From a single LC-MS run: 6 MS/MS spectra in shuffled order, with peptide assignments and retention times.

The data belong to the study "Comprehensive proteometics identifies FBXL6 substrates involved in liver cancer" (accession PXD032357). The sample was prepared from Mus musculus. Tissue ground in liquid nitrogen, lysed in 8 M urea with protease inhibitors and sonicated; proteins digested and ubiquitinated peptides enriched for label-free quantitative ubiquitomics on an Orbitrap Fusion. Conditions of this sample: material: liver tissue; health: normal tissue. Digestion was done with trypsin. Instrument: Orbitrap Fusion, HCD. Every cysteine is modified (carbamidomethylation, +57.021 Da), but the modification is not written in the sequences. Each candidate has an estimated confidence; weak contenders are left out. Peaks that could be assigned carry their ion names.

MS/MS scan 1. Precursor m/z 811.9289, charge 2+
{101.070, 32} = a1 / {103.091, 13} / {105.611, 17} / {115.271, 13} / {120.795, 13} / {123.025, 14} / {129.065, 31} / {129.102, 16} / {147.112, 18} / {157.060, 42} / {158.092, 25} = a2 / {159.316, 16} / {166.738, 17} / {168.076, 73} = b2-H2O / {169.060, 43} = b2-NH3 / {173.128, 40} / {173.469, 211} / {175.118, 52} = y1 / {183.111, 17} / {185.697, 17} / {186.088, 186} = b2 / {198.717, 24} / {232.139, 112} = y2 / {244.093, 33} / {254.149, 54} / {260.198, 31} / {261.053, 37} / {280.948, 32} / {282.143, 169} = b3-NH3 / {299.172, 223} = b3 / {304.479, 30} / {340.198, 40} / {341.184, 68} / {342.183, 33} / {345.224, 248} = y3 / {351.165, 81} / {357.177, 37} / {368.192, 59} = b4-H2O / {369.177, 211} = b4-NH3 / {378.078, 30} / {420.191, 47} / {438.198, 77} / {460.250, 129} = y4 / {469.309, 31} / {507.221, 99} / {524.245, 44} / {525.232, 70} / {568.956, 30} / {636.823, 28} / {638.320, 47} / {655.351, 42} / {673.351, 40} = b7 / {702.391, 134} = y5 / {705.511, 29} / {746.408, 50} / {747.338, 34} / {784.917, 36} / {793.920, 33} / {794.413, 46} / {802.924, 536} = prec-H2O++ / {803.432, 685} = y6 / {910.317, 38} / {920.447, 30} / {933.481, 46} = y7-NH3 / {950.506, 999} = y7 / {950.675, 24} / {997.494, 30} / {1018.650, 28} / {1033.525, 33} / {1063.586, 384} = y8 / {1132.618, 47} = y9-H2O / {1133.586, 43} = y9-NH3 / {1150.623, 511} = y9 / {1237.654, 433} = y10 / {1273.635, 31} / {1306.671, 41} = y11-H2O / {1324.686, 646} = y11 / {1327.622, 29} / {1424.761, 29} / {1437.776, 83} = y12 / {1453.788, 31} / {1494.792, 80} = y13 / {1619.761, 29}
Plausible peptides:
1. QGLSSSIFTK(+114.04)DLGR - very strong
RT (min): 25.8

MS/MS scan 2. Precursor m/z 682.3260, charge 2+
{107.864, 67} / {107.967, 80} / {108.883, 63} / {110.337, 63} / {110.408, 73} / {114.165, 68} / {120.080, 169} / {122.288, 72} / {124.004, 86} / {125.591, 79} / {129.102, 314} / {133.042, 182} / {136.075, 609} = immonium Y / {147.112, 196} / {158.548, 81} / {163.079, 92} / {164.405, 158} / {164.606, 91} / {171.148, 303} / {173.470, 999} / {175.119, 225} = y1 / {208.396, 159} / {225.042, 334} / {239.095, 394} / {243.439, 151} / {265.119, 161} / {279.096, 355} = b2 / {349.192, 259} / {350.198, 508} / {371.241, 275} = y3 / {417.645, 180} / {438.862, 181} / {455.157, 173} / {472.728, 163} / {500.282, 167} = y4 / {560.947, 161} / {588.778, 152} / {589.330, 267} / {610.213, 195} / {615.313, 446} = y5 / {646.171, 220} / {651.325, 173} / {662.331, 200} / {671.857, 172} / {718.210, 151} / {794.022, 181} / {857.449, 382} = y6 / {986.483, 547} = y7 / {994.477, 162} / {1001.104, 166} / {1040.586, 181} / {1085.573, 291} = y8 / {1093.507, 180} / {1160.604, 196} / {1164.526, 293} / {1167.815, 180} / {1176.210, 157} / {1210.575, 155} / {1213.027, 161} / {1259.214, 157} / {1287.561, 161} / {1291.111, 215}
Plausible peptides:
1. YDVEK(+114.04)DEPVR - very strong
RT (min): 8.8

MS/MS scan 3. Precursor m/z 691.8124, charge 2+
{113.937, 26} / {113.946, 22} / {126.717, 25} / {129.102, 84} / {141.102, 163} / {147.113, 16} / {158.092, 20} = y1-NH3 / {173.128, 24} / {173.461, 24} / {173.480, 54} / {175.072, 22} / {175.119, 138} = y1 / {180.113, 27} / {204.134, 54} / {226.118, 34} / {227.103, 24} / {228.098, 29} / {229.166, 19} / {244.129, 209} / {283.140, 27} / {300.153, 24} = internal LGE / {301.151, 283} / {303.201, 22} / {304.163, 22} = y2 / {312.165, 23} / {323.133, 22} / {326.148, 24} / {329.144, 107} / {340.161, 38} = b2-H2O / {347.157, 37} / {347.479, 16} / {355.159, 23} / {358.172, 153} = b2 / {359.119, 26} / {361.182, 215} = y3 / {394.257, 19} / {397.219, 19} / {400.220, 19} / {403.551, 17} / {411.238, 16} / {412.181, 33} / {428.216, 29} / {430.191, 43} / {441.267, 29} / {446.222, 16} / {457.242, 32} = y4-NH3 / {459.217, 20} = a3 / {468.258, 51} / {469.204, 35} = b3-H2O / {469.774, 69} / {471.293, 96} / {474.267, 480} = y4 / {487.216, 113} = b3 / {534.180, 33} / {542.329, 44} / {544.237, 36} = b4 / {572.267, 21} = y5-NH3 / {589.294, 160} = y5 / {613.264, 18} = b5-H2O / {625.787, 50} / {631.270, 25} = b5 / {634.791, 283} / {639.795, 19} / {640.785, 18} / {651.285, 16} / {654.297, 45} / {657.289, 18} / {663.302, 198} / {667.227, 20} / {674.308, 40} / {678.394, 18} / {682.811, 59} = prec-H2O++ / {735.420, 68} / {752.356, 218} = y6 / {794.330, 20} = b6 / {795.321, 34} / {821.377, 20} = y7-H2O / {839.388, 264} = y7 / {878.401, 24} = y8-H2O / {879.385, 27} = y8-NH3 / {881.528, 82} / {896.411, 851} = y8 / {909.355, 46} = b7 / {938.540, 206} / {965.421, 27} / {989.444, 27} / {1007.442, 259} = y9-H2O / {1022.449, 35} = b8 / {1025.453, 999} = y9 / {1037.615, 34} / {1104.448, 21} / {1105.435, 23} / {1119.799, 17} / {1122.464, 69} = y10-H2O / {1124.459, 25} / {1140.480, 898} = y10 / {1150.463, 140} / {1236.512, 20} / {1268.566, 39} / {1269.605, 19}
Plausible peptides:
1. K(+114.04)DEGSYDLGER - very strong
RT (min): 6.8

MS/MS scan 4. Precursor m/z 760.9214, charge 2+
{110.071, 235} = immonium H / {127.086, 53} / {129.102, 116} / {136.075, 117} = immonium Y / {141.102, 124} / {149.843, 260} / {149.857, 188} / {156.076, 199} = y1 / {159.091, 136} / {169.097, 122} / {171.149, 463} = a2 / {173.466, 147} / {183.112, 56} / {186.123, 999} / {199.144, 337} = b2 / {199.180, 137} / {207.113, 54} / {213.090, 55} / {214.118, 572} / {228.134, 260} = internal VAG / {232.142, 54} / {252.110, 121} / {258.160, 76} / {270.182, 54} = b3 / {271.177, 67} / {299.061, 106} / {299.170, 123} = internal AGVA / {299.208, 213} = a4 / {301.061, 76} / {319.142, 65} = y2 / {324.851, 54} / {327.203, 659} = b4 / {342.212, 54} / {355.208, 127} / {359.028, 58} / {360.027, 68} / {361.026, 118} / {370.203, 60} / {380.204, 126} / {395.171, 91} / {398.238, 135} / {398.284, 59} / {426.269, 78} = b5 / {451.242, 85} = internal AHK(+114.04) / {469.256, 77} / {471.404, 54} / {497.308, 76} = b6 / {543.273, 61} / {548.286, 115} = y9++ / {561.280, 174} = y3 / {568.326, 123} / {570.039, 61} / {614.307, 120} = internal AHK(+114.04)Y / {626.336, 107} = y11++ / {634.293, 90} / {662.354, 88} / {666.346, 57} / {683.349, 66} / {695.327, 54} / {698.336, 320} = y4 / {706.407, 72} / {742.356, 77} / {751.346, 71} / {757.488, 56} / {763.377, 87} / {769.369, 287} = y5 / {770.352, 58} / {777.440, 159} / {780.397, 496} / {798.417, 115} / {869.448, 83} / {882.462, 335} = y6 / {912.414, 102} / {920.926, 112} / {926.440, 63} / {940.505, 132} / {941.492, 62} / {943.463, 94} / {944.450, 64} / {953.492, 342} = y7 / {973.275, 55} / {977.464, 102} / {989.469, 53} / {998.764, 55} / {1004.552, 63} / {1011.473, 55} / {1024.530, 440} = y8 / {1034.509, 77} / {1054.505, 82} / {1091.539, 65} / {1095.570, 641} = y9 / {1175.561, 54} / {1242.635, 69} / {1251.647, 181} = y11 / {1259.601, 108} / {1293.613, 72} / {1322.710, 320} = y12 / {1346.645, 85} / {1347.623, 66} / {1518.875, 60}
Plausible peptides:
1. VVAGVAAALAHK(+114.04)YH - very strong
Likely also present: NVIIWGNHSSTQYPDVNHAK/3 at m/z 760.71, with b2 at 214.118 | y3 at 355.208 | y6 at 683.349 | y7 at 780.397 | y8 at 943.463 | y11 at 1259.601
RT (min): 20.1

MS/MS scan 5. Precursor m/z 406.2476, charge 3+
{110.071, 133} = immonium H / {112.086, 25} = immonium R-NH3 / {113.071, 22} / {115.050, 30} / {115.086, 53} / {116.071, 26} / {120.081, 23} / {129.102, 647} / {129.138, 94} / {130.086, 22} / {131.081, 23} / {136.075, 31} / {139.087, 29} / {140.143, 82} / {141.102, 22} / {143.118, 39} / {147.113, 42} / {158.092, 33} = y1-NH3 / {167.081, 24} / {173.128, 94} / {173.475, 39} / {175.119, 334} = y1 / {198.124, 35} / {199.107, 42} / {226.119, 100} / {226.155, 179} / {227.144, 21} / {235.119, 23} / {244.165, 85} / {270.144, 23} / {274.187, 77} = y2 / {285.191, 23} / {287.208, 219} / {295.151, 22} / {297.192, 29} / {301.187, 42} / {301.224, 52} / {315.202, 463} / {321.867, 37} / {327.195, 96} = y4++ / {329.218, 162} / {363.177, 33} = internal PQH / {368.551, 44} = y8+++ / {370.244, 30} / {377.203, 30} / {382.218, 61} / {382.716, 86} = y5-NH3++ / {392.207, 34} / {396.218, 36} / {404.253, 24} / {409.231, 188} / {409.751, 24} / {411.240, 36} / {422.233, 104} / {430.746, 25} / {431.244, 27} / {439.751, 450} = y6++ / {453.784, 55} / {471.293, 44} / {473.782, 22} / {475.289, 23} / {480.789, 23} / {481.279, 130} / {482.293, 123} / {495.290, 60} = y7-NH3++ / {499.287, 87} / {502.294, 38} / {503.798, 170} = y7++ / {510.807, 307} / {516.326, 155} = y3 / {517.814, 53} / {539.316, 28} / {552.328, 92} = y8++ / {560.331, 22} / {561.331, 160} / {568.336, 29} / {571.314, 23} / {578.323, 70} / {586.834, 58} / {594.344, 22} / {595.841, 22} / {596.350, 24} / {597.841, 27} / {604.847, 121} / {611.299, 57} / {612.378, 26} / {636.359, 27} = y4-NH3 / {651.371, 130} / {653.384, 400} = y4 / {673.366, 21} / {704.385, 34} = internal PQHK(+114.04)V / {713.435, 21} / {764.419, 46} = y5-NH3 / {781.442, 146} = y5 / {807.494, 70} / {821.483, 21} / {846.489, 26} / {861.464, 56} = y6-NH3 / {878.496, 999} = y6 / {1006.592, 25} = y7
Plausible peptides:
1. IPKPQHK(+114.04)VR - very strong
RT (min): 3.9

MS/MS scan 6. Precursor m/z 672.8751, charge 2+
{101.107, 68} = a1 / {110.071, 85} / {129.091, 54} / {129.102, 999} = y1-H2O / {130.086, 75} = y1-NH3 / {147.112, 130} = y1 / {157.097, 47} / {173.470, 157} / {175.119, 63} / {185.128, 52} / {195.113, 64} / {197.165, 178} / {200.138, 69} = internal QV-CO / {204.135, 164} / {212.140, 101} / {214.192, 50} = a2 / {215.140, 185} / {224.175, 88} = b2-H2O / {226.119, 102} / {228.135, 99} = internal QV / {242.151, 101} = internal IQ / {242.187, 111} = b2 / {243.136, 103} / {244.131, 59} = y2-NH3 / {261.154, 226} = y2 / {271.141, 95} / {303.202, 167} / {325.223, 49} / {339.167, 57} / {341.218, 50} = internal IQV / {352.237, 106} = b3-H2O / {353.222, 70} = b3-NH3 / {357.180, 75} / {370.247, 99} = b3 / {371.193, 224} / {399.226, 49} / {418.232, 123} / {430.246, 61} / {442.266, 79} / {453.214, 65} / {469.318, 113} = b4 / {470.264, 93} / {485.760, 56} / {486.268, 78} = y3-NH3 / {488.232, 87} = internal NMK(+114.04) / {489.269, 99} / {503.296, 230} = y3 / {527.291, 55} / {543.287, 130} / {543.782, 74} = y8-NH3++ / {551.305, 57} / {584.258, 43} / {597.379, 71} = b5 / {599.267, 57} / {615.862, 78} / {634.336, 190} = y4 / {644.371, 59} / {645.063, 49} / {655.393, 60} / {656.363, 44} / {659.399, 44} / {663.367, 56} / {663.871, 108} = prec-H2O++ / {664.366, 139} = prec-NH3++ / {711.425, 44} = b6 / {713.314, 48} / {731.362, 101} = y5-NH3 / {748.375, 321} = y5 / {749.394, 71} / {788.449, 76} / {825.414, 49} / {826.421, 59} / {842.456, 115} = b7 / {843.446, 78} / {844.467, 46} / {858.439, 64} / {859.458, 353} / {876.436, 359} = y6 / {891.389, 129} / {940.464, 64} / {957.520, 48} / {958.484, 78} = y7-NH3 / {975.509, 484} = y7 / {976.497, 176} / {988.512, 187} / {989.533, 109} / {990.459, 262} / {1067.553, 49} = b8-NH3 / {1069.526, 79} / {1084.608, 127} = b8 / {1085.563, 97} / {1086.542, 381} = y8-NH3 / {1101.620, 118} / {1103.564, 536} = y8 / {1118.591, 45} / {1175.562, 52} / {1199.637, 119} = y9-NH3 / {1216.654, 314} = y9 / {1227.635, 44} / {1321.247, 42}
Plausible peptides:
1. KIQVQNMK(+114.04)NK - very strong
RT (min): 4.6